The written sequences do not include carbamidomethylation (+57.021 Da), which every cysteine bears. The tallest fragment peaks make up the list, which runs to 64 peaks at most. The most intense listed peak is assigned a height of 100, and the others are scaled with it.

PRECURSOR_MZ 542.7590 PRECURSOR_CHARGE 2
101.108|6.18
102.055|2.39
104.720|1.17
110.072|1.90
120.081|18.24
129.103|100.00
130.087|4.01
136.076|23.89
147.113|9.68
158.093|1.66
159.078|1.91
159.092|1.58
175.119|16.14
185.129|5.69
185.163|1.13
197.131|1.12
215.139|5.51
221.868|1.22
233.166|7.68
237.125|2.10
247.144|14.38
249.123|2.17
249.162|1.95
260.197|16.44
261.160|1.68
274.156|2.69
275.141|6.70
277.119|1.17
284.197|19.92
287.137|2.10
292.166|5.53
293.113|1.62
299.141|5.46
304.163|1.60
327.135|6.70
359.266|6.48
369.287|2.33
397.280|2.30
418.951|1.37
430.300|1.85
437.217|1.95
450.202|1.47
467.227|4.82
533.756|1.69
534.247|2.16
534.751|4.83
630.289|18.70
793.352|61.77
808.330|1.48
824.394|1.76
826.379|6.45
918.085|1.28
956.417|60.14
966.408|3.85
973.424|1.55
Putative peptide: KYYYYER
Match confidence: 99%
Lower-ranked matches: none
Mods: none
Chemical formula: C53H69N11O14
Calculated monoisotopic mass: 1083.5025 Da
Precursor mass error: +0.8 ppm
Bond coverage: 6 of 6
From protein: E3 ubiquitin-protein ligase Topors (TOPORS, Q9NS56)
Taxon: Homo sapiens
Stretches of unproven order: none
Ions assigned:
101.108 → a1
102.055 → immonium E
136.076 → immonium Y
158.093 → y1-NH3
175.119 → y1
274.156 → b2-H2O
275.141 → b2-NH3
287.137 → y2-NH3
292.166 → b2
293.113 → internal YE
299.141 → internal YY-CO
304.163 → y2
327.135 → internal YY
437.217 → b3-H2O
450.202 → y3-NH3
467.227 → y3
533.756 → precursor-H2O++
534.247 → precursor-NH3++
630.289 → y4
793.352 → y5
956.417 → y6

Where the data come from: Sampled organism(s): Homo sapiens. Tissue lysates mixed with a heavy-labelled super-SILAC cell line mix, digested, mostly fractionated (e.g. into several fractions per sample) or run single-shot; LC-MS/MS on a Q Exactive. Sample conditions: material: cell line. Proteins were subjected to digestion with trypsin. Spectra were acquired by HCD fragmentation.